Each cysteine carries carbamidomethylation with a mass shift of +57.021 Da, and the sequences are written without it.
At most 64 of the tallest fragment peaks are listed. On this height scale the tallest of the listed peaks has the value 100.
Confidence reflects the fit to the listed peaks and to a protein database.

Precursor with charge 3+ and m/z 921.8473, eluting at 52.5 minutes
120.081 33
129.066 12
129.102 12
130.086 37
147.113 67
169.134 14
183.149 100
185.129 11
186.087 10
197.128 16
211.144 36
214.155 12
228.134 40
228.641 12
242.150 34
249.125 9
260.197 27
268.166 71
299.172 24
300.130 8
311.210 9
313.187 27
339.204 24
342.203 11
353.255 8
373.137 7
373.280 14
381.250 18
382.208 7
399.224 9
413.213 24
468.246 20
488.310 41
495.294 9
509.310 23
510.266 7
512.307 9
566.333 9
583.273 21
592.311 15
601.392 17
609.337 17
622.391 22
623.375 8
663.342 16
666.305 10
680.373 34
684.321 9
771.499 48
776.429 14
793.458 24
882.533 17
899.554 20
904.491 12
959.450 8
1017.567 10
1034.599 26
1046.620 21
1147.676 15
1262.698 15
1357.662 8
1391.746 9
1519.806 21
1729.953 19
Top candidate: LNANPVAIQIPIGAEDTFQGLIDLIK
How sure: near certain
Mods: none
Formula: C126H207N31O38
Calculated mass: 2762.5218 Da
Intensity explained: 93%
Bonds covered: 20 of 25
Observed mass: 2762.520 Da
Order not fixed by the main ion series: L1-N2, Q9-I10, P11-I12, G13-A14, G20-L21
Peak identities: internal IP-28 at 183.15, internal PVA at 268.17, y1 at 147.11, y7 at 771.50, y4 at 488.31, b2 at 228.13, y1-17 at 130.09, internal IP at 211.14, b7 at 680.37, internal IQ at 242.15, imm(F) at 120.08, y2 at 260.20, internal AIQ at 313.19, b10 at 1034.60, b4 at 413.21, b3 at 299.17, b8 at 793.46, internal QIP at 339.20, internal PVAIQ at 509.31, internal PVAIQI at 622.39, y9 at 1046.62, y14 at 1519.81, internal PIGAED at 583.27, y8 at 899.55, internal PIGAE at 468.25, y16 at 1729.95, internal PVAI at 381.25, y8-17 at 882.53, y5 at 601.39, b6 at 609.34, b7-17 at 663.34, internal PV at 197.13, y11 at 1262.70, y10 at 1147.68, b6-17 at 592.31, internal PV-28 at 169.13, b8-17 at 776.43, y3 at 373.28, internal GA at 129.07, internal IQ-28 at 214.16, b9-17 at 904.49, y1-18 at 129.10, internal LID at 342.20, internal AI at 185.13, internal NA at 186.09, b10-17 at 1017.57, y12 at 1391.75, internal TF at 249.13, internal GLID at 399.22, internal NAN at 300.13, internal GAED at 373.14, b5 at 510.27, internal ANPV at 382.21

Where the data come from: Digested with trypsin. Spectra were acquired by HCD fragmentation; the instrument was Q Exactive HF.